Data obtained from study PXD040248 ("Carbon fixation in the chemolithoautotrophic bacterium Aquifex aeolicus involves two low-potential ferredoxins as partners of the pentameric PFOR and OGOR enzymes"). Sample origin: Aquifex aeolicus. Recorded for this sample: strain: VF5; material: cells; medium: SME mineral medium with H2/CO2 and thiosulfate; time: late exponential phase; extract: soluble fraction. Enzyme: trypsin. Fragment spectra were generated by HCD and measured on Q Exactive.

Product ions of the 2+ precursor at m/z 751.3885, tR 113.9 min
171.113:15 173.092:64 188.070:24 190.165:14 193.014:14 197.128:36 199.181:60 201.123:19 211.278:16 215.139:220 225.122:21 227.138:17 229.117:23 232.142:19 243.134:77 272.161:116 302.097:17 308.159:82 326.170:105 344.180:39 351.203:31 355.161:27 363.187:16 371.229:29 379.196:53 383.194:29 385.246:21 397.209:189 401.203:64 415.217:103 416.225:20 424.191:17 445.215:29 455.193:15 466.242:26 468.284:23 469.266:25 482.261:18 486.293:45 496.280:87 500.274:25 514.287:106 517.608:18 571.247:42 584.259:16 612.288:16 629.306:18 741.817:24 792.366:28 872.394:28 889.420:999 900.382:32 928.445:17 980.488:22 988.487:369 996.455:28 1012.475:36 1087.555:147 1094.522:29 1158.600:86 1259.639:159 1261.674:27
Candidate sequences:
- EITAVVPYYAYGR (99%)
PTMs: none; Chemical formula: C71H104N16O20; Calculated monoisotopic mass: 1500.7613 Da; Intensity explained: 78%; Cleavages seen: 9 of 12; Source protein: Ribose-phosphate pyrophosphokinase (prs, O67556); Residues: 84-96; Neutral mass: 1500.762 Da
Ion assignments:
171.113  int(AV)
173.092  int(TA)
197.128  int(VP)
215.139  a2
225.122  b2-H2O
232.142  y2
243.134  b2
272.161  int(TAV)
326.170  b3-H2O
344.180  b3
371.229  int(TAVV)
385.246  int(ITAV)
397.209  b4-H2O
415.217  b4
445.215  y7++
455.193  int(YAYG)
466.242  y4
486.293  a5
496.280  b5-H2O
514.287  b5
612.288  y5-NH3
629.306  y5
792.366  y6
872.394  y7-NH3
889.420  y7
988.487  y8
1087.555  y9
1158.600  y10
1259.639  y11